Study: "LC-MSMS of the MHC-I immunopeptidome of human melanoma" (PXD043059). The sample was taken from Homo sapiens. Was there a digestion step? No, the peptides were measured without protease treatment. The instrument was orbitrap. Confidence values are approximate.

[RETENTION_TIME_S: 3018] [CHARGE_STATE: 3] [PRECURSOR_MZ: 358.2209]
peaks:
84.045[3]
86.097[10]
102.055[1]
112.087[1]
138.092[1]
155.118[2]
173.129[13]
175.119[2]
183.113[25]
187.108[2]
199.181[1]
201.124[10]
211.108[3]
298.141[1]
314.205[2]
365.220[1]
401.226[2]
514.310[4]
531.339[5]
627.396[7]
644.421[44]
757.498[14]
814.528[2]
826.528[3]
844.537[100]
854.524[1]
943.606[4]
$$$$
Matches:
  EVSILIRSR 0.99
Mods: none
Formula: C46H85N15O14
Theoretical neutral mass: 1071.6400 Da
Precursor error: +0.8 ppm
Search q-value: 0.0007
Protein: cAMP-dependent protein kinase type II-alpha regulatory subunit (PRKAR2A, P13861)
Protein's organism: Homo sapiens
Precursor neutral mass: 1071.641 Da
Residues whose order the peaks leave open: S3-I4, I6-S8
Peaks accounted for: 175.12: y1 | 531.34: y4 | 644.42: y5 | 844.54: y7 | 943.61: y8 | 401.23: y3-NH3 | 514.31: y4-NH3 | 627.40: y5-NH3 | 314.21: y5-NH3++ | 826.53: y7-H2O | 211.11: b2-H2O | 298.14: b3-H2O | 102.06: a1 | 201.12: a2 | 187.11: int(VS) | 84.05: immonium E-H2O | 86.10: immonium L/I | 112.09: immonium R-NH3